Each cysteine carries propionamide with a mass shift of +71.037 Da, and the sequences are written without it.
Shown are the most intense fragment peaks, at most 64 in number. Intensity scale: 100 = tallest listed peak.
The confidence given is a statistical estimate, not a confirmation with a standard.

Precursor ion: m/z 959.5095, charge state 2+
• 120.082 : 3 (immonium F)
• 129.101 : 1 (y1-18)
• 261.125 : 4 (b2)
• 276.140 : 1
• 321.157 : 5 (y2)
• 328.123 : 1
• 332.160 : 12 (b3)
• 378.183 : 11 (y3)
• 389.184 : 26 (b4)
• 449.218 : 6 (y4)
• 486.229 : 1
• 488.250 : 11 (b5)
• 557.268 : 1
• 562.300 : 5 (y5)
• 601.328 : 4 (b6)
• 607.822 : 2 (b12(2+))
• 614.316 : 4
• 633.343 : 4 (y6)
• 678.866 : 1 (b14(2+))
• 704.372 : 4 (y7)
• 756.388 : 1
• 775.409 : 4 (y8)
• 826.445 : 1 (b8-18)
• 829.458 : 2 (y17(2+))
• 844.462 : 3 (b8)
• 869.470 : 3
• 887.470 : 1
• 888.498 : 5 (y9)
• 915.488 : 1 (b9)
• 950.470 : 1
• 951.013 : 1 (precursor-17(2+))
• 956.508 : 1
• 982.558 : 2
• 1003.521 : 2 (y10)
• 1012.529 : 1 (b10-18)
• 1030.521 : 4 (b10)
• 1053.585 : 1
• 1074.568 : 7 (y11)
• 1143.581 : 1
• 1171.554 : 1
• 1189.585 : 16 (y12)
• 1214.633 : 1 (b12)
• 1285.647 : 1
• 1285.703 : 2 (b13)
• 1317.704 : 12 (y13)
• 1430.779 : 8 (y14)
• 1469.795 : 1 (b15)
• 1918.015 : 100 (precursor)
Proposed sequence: (ac)-AFAGVLKDADIAAALAGCK
Confidence: firm, 99%
Chemical formula: C85H140N22O26S
Precursor error: +0.8 ppm
Bonds covered: 16 of 18
Species: Dicentrarchus labrax
Precursor neutral mass: 1917.004 Da

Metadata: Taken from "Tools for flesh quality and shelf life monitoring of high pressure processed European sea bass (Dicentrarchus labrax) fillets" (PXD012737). This one is from Dicentrarchus labrax. The enzyme used for digestion was trypsin. Instrument of acquisition: TripleTOF 5600.